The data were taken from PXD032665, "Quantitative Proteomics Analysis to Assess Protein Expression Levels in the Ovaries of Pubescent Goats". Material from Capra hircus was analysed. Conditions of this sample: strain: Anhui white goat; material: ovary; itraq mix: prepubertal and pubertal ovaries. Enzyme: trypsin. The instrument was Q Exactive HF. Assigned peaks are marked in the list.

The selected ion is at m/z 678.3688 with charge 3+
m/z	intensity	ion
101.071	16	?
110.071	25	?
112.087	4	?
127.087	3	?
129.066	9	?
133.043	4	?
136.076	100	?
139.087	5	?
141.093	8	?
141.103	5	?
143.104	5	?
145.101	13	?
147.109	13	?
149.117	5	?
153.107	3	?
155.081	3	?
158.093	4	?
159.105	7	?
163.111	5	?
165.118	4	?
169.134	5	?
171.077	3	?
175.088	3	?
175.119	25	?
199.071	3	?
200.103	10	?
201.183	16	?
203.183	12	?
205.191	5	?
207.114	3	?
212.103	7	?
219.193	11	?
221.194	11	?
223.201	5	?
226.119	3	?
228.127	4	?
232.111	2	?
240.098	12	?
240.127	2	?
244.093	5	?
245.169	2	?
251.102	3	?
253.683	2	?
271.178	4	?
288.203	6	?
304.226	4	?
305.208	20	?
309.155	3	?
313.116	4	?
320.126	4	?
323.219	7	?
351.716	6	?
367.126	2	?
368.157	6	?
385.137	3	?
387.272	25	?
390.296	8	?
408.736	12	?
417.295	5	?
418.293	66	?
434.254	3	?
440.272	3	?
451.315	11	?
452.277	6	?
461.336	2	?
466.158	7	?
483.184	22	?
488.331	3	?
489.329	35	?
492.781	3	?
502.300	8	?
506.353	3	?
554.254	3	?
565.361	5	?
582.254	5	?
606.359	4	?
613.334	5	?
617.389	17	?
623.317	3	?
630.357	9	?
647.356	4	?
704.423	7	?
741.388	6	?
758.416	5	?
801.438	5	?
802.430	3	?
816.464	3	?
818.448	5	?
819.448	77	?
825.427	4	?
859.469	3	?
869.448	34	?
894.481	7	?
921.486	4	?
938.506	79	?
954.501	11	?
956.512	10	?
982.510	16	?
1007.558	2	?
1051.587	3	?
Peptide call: no reliable match